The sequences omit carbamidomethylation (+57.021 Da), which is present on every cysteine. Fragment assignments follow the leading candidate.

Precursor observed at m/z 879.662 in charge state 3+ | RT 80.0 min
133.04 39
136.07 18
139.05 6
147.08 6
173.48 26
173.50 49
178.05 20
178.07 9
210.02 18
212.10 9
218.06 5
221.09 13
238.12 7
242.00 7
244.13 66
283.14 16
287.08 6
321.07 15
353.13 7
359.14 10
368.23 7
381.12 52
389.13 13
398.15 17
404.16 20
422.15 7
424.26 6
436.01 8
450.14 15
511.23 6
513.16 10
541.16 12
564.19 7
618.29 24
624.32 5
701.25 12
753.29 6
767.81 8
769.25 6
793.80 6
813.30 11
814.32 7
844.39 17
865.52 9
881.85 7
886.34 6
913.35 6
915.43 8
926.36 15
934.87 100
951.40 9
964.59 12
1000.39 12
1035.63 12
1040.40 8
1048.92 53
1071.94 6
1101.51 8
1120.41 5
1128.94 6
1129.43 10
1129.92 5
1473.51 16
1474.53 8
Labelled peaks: 147.08: y_1; 244.13: y_2; 404.16: y_3; 564.19: y_4; 701.25: y_5; 814.32: y_6; 951.40: y_7; 1473.51: y_11; 793.80: y_12++; 886.34: y_14++; 934.87: y_15++; 1000.39: y_16++; 1048.92: y_17++; 1128.94: y_18++; 221.09: b_2; 381.12: b_3; 541.16: b_4; 769.25: b_6; 926.36: y_15-NH3++; 1040.40: y_17-NH3++; 1120.41: y_18-NH3++; 353.13: a_3; 513.16: a_4; 212.10: internal PN; 218.06: internal GC; 283.14: internal PNA; 321.07: internal CC; 389.13: internal CPM; 511.23: internal PMPNA; 624.32: internal PMPNAI; 133.04: imm(C(cam)); 136.07: imm(Y)
Match: YGCCPMPNAICCSDHLHCCPQ
How sure: 0.99
Modifications: only the fixed ones
Elemental formula: C104H157N33O34S7
Matched intensity: 61%
Backbone bonds with an ion: 15 of 20
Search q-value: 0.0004
From protein: Progranulin (Grn, P28798)
Residues: 228-248
Taxon: Mus musculus
Neutral mass: 2635.964 Da
Cleavage: one end was not made by the enzyme

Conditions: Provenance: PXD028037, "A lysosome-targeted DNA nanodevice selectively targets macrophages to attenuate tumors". Source species: Mus musculus. Enzyme: trypsin. The instrument in this experiment was Orbitrap Fusion Lumos; ions were fragmented by HCD.